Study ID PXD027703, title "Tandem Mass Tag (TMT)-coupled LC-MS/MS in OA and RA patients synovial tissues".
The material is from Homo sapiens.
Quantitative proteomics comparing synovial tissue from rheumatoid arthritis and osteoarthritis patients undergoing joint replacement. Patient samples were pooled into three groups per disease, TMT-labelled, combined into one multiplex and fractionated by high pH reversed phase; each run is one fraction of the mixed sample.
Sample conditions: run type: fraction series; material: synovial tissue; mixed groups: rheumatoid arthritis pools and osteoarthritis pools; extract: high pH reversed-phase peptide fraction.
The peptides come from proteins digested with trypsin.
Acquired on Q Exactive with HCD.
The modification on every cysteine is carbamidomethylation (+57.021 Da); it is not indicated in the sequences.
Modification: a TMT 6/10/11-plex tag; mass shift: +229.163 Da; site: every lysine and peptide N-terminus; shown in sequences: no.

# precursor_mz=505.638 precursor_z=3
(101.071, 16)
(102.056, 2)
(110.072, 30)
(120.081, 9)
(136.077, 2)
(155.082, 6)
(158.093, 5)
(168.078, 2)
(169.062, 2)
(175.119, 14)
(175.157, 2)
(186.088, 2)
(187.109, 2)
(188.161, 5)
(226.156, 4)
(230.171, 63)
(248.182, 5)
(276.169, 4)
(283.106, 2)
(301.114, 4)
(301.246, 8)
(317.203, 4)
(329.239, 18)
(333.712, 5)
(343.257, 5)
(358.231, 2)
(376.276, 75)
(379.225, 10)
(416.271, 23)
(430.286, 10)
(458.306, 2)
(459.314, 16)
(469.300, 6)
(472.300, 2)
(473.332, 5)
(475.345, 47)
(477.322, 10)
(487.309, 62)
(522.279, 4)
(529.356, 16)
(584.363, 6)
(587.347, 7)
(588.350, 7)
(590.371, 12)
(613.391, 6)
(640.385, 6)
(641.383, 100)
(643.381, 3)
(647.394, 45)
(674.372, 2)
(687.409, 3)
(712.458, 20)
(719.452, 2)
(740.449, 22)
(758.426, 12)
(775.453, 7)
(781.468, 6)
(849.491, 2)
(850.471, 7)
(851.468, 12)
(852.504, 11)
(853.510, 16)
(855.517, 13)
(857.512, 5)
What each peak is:
y1 +K: 376.276
y2 +V: 475.345
y3 +D: 590.371
y4 +G: 647.394
y5 +Q: 775.453
b1 +V: 329.239
b2 +S: 416.271
b3 +A: 487.309
b4 +P: 584.363
b5 +G: 641.383
b6 +V: 740.449
y5-NH3: 758.426
y5-H2O++: 379.225
b3-H2O: 469.300
a1: 301.246
a3: 459.314
a5: 613.391
a6: 712.458
internal PG: 155.082
internal QG-CO: 158.093
internal QG: 186.088
internal QGD: 301.114
immonium Q: 101.071
cleaved tag: 230.171
What it could be:
  VSAPGVQGDVK (0.99)
PTMs: only the fixed ones | Molecular formula: C61[13C]8H117N15[15N]2O20 | Bonds covered: 10 of 10 | From protein: Neuroblast differentiation-associated protein AHNAK (AHNAK, Q09666) | Measured neutral mass: 1513.892 Da | Order not shown by the fragments: none